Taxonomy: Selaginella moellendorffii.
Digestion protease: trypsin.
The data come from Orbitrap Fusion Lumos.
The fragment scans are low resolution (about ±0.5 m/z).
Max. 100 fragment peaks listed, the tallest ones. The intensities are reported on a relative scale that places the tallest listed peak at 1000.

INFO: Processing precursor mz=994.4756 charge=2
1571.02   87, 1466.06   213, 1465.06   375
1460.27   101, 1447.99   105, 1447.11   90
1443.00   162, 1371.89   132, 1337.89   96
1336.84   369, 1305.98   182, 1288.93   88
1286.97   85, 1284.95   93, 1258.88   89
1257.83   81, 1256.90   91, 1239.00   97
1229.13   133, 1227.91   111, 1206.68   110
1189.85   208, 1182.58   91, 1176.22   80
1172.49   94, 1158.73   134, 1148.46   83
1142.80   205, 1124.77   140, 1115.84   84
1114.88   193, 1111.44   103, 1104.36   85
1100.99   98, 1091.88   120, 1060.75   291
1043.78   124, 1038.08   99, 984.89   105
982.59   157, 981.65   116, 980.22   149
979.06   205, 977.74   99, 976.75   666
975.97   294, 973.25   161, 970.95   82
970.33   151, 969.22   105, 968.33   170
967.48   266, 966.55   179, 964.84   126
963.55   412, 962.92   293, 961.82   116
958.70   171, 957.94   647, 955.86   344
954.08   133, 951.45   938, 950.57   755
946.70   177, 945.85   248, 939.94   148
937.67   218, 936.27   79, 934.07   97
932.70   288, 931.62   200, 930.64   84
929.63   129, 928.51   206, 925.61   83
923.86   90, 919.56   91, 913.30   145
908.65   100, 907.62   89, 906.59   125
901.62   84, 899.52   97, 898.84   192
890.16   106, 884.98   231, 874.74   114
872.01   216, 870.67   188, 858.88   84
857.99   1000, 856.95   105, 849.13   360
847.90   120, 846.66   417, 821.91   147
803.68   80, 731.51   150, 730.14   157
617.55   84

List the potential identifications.
  GYGFVQFEQEDAAQSAIK, 98%

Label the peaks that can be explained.
y(6) at 617.55, y(8) at 803.68, b(8) at 928.51, b(8) isotope at 929.63, y(9) at 932.70, y(10) at 1060.75, y(11) at 1189.85, y(12) at 1336.84, y(12) isotope at 1337.89, b(12) at 1371.89, y(13) at 1465.06, y(13) isotope at 1466.06, b(14) at 1571.02